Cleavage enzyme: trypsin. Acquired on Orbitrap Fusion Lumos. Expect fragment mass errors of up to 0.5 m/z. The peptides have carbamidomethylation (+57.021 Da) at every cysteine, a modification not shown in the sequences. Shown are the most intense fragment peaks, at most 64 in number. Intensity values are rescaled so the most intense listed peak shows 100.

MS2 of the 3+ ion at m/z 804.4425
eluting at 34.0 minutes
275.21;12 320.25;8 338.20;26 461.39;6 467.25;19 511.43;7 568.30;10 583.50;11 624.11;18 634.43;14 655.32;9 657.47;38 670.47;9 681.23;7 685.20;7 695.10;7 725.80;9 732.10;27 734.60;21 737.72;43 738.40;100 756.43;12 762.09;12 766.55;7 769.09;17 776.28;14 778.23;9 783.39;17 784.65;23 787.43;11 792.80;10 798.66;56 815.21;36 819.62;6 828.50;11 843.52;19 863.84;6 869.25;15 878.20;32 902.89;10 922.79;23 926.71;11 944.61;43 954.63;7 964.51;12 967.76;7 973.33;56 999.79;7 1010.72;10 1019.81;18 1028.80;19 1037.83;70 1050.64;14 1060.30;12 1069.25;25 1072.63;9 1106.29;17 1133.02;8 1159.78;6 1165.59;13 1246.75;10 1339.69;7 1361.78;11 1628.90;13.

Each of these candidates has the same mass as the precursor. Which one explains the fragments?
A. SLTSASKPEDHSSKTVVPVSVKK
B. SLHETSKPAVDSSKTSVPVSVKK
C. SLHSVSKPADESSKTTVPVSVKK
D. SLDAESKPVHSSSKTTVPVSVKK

Answer: B
Matching the b and y ions to the spectrum gives 13 for A, 37 for B, 17 for C and 13 for D.

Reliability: 99%
Ion assignments: y2 at 275.21, b3 at 338.20, y4 at 461.39, b4 at 467.25, y15 3+ at 511.43, b5 at 568.30, b11 2+ at 583.50, y12 2+ at 624.11, b6 at 655.32, y6 at 657.47, b13 2+ at 670.47, y13 2+ at 681.23, b14 2+ at 734.60, y21 3+ at 737.72, y7 at 756.43, y15 2+ at 766.55, b7 at 783.39, precursor-H2O 3+ at 798.66, y16 2+ at 815.21, b16-H2O 2+ at 819.62, b16 2+ at 828.50, y8 at 843.52, b17 2+ at 878.20, y18 2+ at 922.79, b18 2+ at 926.71, y9 at 944.61, y19 2+ at 973.33, b20-H2O 2+ at 1010.72, b20 2+ at 1019.81, y20-H2O 2+ at 1028.80, y20 2+ at 1037.83, b10 at 1050.64, b21-H2O 2+ at 1060.30, b21 2+ at 1069.25, y10 at 1072.63, y21 2+ at 1106.29, b22 2+ at 1133.02, y11 at 1159.78, b11 at 1165.59, y12 at 1246.75, b13 at 1339.69, y13 at 1361.78, y16 at 1628.90